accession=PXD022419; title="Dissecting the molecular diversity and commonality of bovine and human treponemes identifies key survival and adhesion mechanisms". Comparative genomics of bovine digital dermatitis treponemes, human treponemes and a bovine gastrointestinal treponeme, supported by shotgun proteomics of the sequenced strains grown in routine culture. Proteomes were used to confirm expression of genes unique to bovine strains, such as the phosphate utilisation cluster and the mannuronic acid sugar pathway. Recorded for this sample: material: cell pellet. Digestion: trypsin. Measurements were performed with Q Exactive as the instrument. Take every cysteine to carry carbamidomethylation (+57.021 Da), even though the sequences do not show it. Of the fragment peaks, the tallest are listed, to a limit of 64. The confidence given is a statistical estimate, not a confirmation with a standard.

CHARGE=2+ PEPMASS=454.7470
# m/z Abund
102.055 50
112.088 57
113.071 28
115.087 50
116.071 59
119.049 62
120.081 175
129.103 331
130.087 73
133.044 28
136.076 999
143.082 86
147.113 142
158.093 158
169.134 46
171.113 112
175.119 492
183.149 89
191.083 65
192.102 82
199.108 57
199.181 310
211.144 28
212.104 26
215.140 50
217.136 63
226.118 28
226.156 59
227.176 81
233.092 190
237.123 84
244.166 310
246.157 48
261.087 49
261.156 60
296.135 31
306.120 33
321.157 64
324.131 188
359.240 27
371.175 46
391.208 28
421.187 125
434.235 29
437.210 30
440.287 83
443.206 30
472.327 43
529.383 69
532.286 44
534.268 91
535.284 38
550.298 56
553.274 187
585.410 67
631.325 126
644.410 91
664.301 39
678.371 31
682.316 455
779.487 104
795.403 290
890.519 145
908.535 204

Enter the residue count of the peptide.
It contains 7 residues.

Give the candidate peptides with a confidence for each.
{"ILENTYR": "99%"}

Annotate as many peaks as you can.
imm(E) 102.055, imm(R-NH3) 112.088, imm(Y) 136.076, y_1-NH3 158.093, y_1 175.119, a_2 199.181, b_2 227.176, y_2-NH3 321.157, y_4 553.274, y_5-H2O 664.301, y_5 682.316, y_6 795.403

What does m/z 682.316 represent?
m/z 682.316 = y_5; the last 5 residues (ENTYR), charge 1+.

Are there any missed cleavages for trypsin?
No missed cleavages.